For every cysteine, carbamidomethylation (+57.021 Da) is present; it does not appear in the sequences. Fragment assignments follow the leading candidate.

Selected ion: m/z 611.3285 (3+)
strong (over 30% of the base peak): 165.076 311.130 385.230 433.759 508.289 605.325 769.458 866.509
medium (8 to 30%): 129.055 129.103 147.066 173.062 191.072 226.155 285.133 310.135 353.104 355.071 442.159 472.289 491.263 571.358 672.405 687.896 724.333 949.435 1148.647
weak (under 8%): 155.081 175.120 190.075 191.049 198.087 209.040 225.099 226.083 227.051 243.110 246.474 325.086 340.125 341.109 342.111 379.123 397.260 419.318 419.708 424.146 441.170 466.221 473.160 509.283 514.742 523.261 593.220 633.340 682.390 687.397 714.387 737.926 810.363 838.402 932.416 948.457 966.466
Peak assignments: int. GP = 155.081; y1 = 175.120; b2-18 = 225.099; b2-17 = 226.083; int. PK = 226.155; b2 = 243.110; b3-18 = 340.125; b3-17 = 341.109; y7^2 = 385.230; b8^2 = 419.708; y8^2 = 433.759; b4-18 = 441.170; b4-17 = 442.159; y4 = 472.289; int. PKGPQ = 508.289; b10-18^2 = 523.261; y5 = 571.358; p-18^3 = 605.325; y6 = 672.405; y13^2 = 687.397; b7-17 = 724.333; y14^2 = 737.926; y7 = 769.458; b8 = 838.402; y8 = 866.509; b9-18 = 948.457; b9-17 = 949.435; b9 = 966.466; y11 = 1148.647
Candidate peptides: {"QNDTPKGPQPPTVSPIR": "confident, 99%"}
Modified residues: none
Elemental formula: C79H130N24O26
Theoretical neutral mass: 1830.9588 Da
Cleavages seen: 11 of 16
Protein match: 28S rRNA (cytosine(4447)-C(5))-methyltransferase (NOP2, P46087)
Position in protein: 773-789
Protein's organism: Homo sapiens
Neutral mass: 1830.964 Da
Order taken from the database: Q1-N2, P5-K6, G7-P8, S14-I16

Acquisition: Material from Homo sapiens was analysed. Sample conditions: treatment: SP1 motif DNA; method: label-free; reduction/alkylation: TCEP and MMTS. Digestion protease: trypsin. Tandem mass spectra were obtained by HCD.